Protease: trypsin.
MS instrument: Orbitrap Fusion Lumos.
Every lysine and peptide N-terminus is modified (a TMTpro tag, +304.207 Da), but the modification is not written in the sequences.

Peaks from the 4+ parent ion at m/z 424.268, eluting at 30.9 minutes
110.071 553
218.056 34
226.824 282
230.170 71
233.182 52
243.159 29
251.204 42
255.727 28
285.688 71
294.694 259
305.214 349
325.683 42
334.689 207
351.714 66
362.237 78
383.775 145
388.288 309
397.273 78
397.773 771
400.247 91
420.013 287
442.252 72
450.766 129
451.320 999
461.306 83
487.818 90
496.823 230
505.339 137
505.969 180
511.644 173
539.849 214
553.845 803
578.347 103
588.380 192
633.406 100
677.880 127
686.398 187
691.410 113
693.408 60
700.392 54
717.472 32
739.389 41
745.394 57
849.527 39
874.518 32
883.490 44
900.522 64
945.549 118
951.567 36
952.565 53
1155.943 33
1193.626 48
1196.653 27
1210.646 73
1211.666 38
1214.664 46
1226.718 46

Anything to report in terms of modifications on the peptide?
No reportable modification.

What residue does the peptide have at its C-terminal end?
Lysine (K).

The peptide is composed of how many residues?
Residues: 7.

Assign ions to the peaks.
mz,ion
451.320,y1 +K
588.380,y2 +H
294.694,y2++
351.714,y3++ +N
900.522,y5 +PT
450.766,y5++
362.237,b1 +G
397.773,b2++ +K
496.823,b4++ +PT
553.845,b5++ +N
883.490,y5-NH3
442.252,y5-NH3++
487.818,b4-H2O++
1226.718,b6-NH3
420.013,parent-NH3++++
110.071,immonium H
305.214,cleaved tag

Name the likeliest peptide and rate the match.
GKPTNHK (99%)

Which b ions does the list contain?
b1, b2, b4 and b5.

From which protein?
Geranyltranstransferase (yqiD, Q6MR95), residues 105 to 111.

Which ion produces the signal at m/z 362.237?
That's b1 at m/z 362.237, in other words the first residue (G), charge 1+.

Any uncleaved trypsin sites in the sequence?
Missed sites: 0.